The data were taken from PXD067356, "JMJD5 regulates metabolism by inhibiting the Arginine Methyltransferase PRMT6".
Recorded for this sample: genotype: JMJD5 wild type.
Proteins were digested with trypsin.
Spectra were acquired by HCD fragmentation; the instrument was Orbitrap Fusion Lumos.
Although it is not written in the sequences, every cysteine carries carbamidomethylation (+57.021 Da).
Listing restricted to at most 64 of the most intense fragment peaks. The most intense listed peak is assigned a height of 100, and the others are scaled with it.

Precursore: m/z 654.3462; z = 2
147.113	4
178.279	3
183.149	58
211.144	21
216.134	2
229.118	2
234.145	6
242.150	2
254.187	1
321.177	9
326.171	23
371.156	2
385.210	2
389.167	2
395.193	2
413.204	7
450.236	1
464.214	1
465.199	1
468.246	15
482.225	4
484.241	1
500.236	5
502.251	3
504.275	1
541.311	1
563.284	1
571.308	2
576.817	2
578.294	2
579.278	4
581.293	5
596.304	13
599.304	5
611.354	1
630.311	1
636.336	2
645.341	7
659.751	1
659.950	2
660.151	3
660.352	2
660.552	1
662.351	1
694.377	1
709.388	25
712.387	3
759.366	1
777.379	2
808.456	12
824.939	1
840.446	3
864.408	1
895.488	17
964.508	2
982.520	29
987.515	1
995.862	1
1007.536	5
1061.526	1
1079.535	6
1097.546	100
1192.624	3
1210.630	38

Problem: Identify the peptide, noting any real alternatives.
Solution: PLDSSVLQFSSK [confident]

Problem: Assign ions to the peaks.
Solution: y(1) 147.113; a(2) 183.149; b(2) 211.144; y(2)-H2O 216.134; int LD 229.118; y(2) 234.145; int LQ 242.150; y(3) 321.177; b(3) 326.171; a(4) 385.210; int DSSV 389.167; b(4)-H2O 395.193; b(4) 413.204; y(4)-H2O 450.236; y(4) 468.246; b(5)-H2O 482.225; b(5) 500.236; a(6) 571.308; y(5)-H2O 578.294; y(5)-NH3 579.278; b(6)-H2O 581.293; y(5) 596.304; b(6) 599.304; precursor-H2O++ 645.341; b(7)-H2O 694.377; y(6) 709.388; b(7) 712.387; y(7) 808.456; b(8) 840.446; y(8) 895.488; y(9)-H2O 964.508; y(9) 982.520; b(9) 987.515; y(10)-H2O 1079.535; y(10) 1097.546; y(11)-H2O 1192.624; y(11) 1210.630

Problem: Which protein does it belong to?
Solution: MORC family CW-type zinc finger protein 4 (MORC4, Q8TE76, Homo sapiens), residues 552 to 563.

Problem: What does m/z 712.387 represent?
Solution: m/z 712.387 corresponds to b(7), i.e. the first 7 residues (PLDSSVL), charge 1+.

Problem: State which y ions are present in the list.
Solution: y1, y2, y3, y4, y5, y6, y7, y8, y9, y10 and y11.